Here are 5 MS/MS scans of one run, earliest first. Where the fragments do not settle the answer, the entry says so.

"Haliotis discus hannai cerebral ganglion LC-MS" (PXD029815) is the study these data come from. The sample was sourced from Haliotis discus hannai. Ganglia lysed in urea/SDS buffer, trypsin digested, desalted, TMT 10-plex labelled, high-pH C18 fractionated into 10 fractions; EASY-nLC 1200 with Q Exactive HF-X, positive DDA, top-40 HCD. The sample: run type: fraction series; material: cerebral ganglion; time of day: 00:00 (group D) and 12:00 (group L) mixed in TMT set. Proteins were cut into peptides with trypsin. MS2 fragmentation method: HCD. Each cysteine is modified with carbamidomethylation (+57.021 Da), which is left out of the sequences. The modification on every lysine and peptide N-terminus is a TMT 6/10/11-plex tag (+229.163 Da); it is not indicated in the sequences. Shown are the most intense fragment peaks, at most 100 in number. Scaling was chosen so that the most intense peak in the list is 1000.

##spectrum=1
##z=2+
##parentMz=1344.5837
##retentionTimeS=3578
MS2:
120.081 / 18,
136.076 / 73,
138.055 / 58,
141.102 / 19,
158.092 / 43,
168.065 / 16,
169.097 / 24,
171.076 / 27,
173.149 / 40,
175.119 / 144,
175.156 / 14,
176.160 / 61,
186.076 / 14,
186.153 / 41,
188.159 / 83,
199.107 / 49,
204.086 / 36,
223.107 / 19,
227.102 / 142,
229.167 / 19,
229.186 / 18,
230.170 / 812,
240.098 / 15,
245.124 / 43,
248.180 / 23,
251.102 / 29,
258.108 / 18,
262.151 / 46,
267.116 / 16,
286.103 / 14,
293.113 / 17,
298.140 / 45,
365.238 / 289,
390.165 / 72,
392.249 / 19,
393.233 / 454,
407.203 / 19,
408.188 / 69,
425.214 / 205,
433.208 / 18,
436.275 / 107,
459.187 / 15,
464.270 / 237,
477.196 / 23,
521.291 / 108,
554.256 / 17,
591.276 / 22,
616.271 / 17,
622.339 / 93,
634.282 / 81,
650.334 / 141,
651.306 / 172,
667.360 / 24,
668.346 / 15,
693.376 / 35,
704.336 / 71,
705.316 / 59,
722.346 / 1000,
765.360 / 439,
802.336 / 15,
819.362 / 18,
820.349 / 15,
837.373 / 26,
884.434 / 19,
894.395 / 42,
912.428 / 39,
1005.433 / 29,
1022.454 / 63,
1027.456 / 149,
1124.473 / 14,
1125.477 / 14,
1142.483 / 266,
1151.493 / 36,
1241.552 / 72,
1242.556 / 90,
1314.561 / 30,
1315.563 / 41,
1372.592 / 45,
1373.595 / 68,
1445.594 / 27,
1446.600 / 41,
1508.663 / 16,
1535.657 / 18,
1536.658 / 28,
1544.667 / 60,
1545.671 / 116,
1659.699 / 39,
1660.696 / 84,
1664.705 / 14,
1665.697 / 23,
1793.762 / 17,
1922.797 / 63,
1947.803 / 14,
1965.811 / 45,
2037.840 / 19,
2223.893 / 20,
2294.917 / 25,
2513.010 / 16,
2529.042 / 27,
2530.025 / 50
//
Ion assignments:
- y1 +R, 175.119
- y2 +S, 262.151
- y3 +Y, 425.214
- y4 +E, 554.256
- y5 +P, 651.306
- y6 +A, 722.346
- y7 +D, 837.373
- y8 +G, 894.395
- y9 +Q, 1022.454
- y10 +E, 1151.493
- y11 +Y, 1314.561
- y12 +M, 1445.594
- y13 +V, 1544.667
- y14 +D, 1659.699
- b1 +Y, 393.233
- b2 +A, 464.270
- b3 +G, 521.291
- b4 +E, 650.334
- b5 +D, 765.360
- b6 +F, 912.428
- b7 +D, 1027.456
- b8 +D, 1142.483
- b9 +V, 1241.552
- b10 +M, 1372.592
- b11 +Y, 1535.657
- b12 +E, 1664.705
- y1-NH3, 158.092
- y2-NH3, 245.124
- y3-H2O, 407.203
- y3-NH3, 408.188
- y5-NH3, 634.282
- y6-H2O, 704.336
- y6-NH3, 705.316
- y7-H2O, 819.362
- y7-NH3, 820.349
- y9-NH3, 1005.433
- b8-H2O, 1124.473
- a1, 365.238
- a2, 436.275
- a4, 622.339
- a6, 884.434
- int. AP-CO, 141.102
- int. AP, 169.097
- int. PE-CO, 199.107
- int. YS-CO, 223.107
- int. PE, 227.102
- int. EQ-H2O, 240.098
- int. YS, 251.102
- int. EQ, 258.108
- int. YE, 293.113
- int. APE, 298.140
- int. PEY, 390.165
- int. FDDV, 477.196
- Imm-F, 120.081
- Imm-Y, 136.076
- whole tag, 230.170
- b8-H2O+i, 1125.477
- b9+i, 1242.556
- y11+i, 1315.563
- b10+i, 1373.595
- y12+i, 1446.600
- b11+i, 1536.658
- y13+i, 1545.671
- y14+i, 1660.696
- b12+i, 1665.697
Interpretation: YAGEDFDDVMYEQGDAPEYSR isolated at M+2 0.99
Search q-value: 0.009 | Source protein: glutathione transferase (B3VDE4)

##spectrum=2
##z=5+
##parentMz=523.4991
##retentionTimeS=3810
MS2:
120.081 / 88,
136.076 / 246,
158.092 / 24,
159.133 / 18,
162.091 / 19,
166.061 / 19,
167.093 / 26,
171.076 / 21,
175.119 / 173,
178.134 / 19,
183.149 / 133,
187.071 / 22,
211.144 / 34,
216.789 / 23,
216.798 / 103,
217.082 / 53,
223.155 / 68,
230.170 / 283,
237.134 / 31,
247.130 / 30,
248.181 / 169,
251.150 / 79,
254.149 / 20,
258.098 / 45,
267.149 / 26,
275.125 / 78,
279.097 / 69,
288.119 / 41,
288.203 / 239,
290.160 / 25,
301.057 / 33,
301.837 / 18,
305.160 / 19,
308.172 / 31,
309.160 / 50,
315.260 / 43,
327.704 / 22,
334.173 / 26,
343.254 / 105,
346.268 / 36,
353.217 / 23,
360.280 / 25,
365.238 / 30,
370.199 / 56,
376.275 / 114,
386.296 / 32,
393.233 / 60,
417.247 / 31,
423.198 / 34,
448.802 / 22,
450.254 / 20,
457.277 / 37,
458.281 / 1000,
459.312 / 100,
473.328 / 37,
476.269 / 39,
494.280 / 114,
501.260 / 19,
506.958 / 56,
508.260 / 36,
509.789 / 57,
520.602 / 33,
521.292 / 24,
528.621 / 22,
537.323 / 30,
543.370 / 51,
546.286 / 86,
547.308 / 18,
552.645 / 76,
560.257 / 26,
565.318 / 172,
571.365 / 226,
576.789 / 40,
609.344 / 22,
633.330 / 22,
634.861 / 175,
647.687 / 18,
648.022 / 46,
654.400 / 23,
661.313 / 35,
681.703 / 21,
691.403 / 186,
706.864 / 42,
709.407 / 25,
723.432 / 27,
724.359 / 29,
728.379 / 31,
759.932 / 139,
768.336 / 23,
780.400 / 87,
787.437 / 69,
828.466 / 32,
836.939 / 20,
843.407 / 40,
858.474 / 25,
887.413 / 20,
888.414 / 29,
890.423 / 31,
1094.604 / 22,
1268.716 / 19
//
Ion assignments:
- y1 +R, 175.119
- y2 +I, 288.203
- y3 +E, 417.247
- y4 +E, 546.286
- y5 +D, 661.313
- y6(2+) +K, 509.789
- y8 +HL, 1268.716
- y8(2+), 634.861
- y9(2+) +L, 691.403
- y10(2+) +H, 759.932
- y10(3+), 506.958
- y11(2+) +H, 828.466
- y11(3+), 552.645
- y13(3+) +AV, 609.344
- y14(3+) +D, 647.687
- b1 +L, 343.254
- b2 +D, 458.281
- b3 +I, 571.365
- b5 +TD, 787.437
- b6 +A, 858.474
- b8 +VH, 1094.604
- y1-NH3, 158.092
- b4-H2O, 654.400
- a1, 315.260
- a3, 543.370
- int. DA, 187.071
- int. TD, 217.082
- int. HL-CO, 223.155
- int. VH, 237.134
- int. HH-CO, 247.130
- int. HL, 251.150
- int. HH, 275.125
- int. TDA, 288.119
- int. AVH, 308.172
- int. DAVH, 423.198
- int. HLKD, 723.432
- whole tag, 230.170
- y14(3+)+i, 648.022
Interpretation: LDITDAVHHLHLKDEEIR isolated at M+1 0.99
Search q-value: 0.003 | Source protein: Hemocyanin type 1 (A0A7R6RYX0)

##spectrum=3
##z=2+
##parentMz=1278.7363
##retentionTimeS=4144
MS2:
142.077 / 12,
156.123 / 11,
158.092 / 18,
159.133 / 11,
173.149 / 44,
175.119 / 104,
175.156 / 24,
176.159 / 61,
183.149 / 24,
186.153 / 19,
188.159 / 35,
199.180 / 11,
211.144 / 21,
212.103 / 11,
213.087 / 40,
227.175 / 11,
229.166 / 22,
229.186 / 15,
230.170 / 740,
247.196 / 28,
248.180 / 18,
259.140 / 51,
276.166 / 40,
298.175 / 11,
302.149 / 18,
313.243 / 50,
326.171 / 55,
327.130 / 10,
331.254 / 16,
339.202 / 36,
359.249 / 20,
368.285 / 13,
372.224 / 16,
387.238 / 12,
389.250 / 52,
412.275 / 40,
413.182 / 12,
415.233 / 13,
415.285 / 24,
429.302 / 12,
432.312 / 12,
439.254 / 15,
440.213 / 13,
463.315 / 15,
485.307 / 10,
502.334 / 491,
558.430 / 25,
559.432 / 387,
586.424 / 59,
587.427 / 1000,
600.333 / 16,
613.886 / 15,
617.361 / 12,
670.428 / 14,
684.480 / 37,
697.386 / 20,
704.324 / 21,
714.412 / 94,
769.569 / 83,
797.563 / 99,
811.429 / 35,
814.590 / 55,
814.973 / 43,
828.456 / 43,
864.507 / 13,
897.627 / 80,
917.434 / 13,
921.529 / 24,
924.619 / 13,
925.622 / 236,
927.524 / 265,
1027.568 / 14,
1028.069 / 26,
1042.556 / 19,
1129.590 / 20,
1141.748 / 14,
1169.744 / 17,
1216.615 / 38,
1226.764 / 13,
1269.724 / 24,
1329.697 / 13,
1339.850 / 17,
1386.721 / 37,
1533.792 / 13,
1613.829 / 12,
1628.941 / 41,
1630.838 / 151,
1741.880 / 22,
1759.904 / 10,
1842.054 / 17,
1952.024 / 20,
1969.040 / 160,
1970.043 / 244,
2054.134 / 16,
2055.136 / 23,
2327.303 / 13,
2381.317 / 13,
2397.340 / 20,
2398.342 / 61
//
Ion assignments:
- y1 +R, 175.119
- y2 +T, 276.166
- y3 +I, 389.250
- y4 +I, 502.334
- y5 +D, 617.361
- y6 +P, 714.412
- y7 +N, 828.456
- y8 +V, 927.524
- y9 +D, 1042.556
- y10 +S, 1129.590
- y11 +S, 1216.615
- y12 +L, 1329.697
- y13 +G, 1386.721
- y14 +F, 1533.792
- y15 +P, 1630.838
- y18 +PLQ, 1969.040
- b1 +K, 587.427
- b2 +P, 684.480
- b3 +L, 797.563
- b4 +Q, 925.622
- b6 +PF, 1169.744
- b7 +G, 1226.764
- b8 +L, 1339.850
- b11 +SSD, 1628.941
- b11(2+), 814.973
- b12(2+) +V, 864.507
- b13 +N, 1842.054
- b13(2+), 921.529
- b15 +PD, 2054.134
- b15(2+), 1027.568
- y1-NH3, 158.092
- y2-NH3, 259.140
- y3-NH3, 372.224
- y4-NH3, 485.307
- y5-NH3, 600.333
- y6-NH3, 697.386
- y7-NH3, 811.429
- y16-NH3, 1741.880
- y18-NH3, 1952.024
- a1, 559.432
- a3, 769.569
- a4, 897.627
- a6, 1141.748
- prec-NH3(2+), 1269.724
- int. PL-CO, 183.149
- int. II-CO, 199.180
- int. PL, 211.144
- int. NP, 212.103
- int. PD, 213.087
- int. II, 227.175
- int. PFG, 302.149
- int. PDI, 326.171
- int. NPD, 327.130
- int. PLQ, 339.202
- int. PFGL, 415.233
- int. PDII, 439.254
- int. NPDI, 440.213
- whole tag, 230.170
- b15(2+)+i, 1028.069
- y18+i, 1970.043
- b15+i, 2055.136
Interpretation: KPLQPFGLSSDVNPDIITR isolated at M+1 0.99
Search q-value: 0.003 | Source protein: Hemocyanin type 1 (A0A7R6RYX0)

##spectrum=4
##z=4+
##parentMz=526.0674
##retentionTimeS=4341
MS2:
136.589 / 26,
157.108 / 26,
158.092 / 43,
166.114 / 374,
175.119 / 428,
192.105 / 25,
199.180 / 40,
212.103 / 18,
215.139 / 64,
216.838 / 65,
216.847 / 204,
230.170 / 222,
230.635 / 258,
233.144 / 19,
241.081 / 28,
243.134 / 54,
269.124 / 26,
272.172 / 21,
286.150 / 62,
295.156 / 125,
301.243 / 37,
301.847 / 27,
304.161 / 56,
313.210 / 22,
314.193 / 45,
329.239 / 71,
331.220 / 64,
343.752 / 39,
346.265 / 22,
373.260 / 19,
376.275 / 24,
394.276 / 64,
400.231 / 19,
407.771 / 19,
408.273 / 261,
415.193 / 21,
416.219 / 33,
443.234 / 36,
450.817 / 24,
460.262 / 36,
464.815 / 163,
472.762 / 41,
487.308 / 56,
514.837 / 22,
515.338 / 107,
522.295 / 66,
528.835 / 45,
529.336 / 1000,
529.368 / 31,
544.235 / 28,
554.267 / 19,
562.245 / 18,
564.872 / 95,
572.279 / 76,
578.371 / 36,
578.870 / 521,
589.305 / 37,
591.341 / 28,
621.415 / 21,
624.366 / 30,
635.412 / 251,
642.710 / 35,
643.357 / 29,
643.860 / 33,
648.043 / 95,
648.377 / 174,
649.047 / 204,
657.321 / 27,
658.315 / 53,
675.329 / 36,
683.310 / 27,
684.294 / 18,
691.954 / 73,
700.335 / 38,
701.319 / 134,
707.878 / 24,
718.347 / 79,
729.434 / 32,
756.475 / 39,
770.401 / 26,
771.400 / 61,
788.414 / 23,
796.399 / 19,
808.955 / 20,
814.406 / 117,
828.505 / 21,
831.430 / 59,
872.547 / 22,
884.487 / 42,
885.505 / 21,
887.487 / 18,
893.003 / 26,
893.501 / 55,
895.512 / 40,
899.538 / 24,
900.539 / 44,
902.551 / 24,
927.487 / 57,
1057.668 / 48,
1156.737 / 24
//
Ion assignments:
- y1 +R, 175.119
- y2 +R, 331.220
- y2(2+), 166.114
- y3 +E, 460.262
- y3(2+), 230.635
- y4 +E, 589.305
- y4(2+), 295.156
- y5 +E, 718.347
- y6 +L, 831.430
- y6(2+), 416.219
- y7(2+) +L, 472.762
- y8(2+) +V, 522.295
- y10(2+) +LE, 643.357
- y11(2+) +E, 707.878
- y12(3+) +K, 591.341
- b1 +V, 329.239
- b2(2+) +K, 343.752
- b3(2+) +E, 408.273
- b4(2+) +L, 464.815
- b5 +E, 1057.668
- b5(2+), 529.336
- b6 +V, 1156.737
- b6(2+), 578.870
- b7(2+) +L, 635.412
- b8(2+) +L, 691.954
- b9(2+) +E, 756.475
- b12(3+) +EER, 642.710
- y1-H2O, 157.108
- y1-NH3, 158.092
- y2-H2O, 313.210
- y2-NH3, 314.193
- y3-NH3, 443.234
- y4-NH3, 572.279
- y4-H2O(2+), 286.150
- y5-H2O, 700.335
- y5-NH3, 701.319
- y6-NH3, 814.406
- y7-NH3, 927.487
- a1, 301.243
- int. EL-CO, 215.139
- int. EL, 243.134
- int. EER, 415.193
- int. KE, 487.308
- int. EEER, 544.235
- int. KELE, 729.434
- whole tag, 230.170
- y10(2+)+i, 643.860
Interpretation: VKELEVLLEEERR isolated at M+1 0.99
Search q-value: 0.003 | Source protein: Paramyosin (A0A286QYA2)

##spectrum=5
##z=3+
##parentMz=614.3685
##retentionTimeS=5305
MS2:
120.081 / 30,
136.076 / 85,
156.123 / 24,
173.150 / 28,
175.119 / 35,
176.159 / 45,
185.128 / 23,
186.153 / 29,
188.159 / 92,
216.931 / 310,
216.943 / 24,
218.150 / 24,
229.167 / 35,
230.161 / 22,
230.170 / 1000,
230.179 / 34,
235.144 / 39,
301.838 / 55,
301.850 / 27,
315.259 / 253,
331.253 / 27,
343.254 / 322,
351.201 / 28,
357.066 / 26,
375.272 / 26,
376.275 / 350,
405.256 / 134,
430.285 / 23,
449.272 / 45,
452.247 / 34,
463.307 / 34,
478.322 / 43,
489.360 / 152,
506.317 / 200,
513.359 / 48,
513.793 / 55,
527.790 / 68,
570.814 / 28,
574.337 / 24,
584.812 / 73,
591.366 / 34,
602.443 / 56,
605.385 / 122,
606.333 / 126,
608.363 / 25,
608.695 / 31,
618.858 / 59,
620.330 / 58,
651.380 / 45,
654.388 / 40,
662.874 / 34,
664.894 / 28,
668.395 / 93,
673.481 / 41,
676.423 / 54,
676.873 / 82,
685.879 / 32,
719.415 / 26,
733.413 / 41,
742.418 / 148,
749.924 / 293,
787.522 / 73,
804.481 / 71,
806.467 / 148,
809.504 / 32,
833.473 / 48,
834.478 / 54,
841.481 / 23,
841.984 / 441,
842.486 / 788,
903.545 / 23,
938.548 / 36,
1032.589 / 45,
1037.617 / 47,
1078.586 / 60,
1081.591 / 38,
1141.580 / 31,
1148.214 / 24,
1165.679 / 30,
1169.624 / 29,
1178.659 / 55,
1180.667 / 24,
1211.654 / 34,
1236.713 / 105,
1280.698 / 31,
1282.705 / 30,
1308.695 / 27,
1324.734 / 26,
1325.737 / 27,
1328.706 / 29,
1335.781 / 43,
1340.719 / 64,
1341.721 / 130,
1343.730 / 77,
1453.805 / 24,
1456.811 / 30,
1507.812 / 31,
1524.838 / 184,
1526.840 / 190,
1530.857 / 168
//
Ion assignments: none made
Interpretation: unidentified